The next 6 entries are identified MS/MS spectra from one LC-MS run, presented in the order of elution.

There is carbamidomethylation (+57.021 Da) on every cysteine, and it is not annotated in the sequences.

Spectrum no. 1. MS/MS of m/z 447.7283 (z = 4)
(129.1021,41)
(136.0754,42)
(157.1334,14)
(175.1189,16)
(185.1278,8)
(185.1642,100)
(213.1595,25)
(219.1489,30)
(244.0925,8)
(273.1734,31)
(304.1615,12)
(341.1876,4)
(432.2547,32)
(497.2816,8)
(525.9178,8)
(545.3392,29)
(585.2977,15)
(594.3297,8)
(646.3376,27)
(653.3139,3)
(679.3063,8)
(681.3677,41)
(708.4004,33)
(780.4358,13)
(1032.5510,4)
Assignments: 136.0754 = imm. Y, 175.1189 = y1, 185.1642 = a2, 213.1595 = b2, 244.0925 = internal DQ, 273.1734 = y4^2+, 304.1615 = y2, 432.2547 = y3, 525.9178 = y13^3+, 545.3392 = y4, 585.2977 = y10^2+
Potential peptides:
1. VLDQYHSGLDDIKER - secure

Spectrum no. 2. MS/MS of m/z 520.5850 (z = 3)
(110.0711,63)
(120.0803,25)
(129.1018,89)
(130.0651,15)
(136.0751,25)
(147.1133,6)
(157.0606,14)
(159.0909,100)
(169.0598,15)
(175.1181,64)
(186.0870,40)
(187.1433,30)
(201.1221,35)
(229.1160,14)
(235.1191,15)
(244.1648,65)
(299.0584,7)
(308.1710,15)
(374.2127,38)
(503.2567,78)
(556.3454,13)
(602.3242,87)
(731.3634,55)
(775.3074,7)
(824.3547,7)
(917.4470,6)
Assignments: 159.0909 = imm. W, 169.0598 = b2-NH3, 175.1181 = y1, 186.0870 = b2, 201.1221 = internal LD-CO, 229.1160 = internal LD, 374.2127 = y3, 503.2567 = y4, 602.3242 = y5, 731.3634 = y6, 917.4470 = y7
Potential peptides:
1. GQLDSAAWEVEAQR - secure

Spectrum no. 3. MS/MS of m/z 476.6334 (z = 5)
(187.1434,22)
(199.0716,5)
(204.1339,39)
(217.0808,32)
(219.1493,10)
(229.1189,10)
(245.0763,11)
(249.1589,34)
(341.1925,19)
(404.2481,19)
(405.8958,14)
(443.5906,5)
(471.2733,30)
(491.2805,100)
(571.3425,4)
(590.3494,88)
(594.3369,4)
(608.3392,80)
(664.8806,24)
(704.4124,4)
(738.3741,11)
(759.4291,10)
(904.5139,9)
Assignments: 204.1339 = y2, 229.1189 = b2, 341.1925 = y3, 405.8958 = y11^3+, 443.5906 = y12^3+, 608.3392 = y11^2+, 664.8806 = y12^2+, 704.4124 = y6
Potential peptides:
1. IDCTTDEDTLGGHFLHLLHGK - probable

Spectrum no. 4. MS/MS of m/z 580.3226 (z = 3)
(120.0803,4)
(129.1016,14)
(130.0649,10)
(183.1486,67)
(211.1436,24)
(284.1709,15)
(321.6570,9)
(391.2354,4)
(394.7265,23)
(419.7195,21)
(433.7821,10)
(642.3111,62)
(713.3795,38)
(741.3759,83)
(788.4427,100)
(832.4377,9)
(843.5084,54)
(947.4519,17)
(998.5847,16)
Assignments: 120.0803 = imm. F, 129.1016 = y1-H2O, 183.1486 = internal PI-CO, 211.1436 = internal PI, 284.1709 = y2, 321.6570 = b5^2+, 394.7265 = y6^2+, 419.7195 = b7^2+, 642.3111 = b5, 713.3795 = a6, 741.3759 = b6, 788.4427 = y6, 998.5847 = y8
Potential peptides:
1. QRNWGVPIPFFLHK - probable

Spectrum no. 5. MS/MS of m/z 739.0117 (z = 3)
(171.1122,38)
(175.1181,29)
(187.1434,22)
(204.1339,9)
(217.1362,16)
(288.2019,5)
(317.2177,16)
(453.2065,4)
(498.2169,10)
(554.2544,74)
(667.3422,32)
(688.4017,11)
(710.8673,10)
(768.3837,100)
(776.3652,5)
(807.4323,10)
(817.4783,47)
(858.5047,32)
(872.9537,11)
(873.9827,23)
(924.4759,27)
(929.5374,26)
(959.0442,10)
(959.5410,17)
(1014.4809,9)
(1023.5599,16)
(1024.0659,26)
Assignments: 171.1122 = internal LG, 175.1181 = y1, 217.1362 = a2, 453.2065 = y3, 498.2169 = internal PLGDD, 554.2544 = y4, 667.3422 = y5, 768.3837 = y6, 924.4759 = y8
Potential peptides:
1. MLDASFPLGDDEGVTITYDR - probable

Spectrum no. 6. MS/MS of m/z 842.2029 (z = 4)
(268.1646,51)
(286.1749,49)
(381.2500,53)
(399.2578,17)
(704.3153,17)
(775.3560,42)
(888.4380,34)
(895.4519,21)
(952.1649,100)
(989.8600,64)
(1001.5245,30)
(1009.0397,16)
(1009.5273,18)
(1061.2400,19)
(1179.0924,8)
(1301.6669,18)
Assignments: 268.1646 = b3-H2O, 286.1749 = b3, 381.2500 = b4-H2O, 399.2578 = b4, 704.3153 = y6, 775.3560 = y7, 888.4380 = y8, 895.4519 = y26^3+, 952.1649 = y28^3+, 989.8600 = y29^3+, 1001.5245 = y9, 1009.0397 = y19^2+, 1061.2400 = y31^3+, 1301.6669 = y12
Potential peptides:
1. ALTILGLSGALSHDPSAALYIDGKLIAAAEEER - probable

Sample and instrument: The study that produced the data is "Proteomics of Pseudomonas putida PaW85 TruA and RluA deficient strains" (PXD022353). Sample species: Pseudomonas putida KT2440. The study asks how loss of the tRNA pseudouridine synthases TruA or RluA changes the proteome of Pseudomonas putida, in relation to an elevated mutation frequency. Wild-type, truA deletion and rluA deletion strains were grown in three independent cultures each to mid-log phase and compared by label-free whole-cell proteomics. Sample conditions: strain: PaW85 (KT2440 isogenic); material: whole cells; genotype: rluA deletion; medium: M9 glucose + casamino acids; time: mid-log phase. Peptides were generated by digestion with trypsin. Spectra from LTQ Orbitrap XL.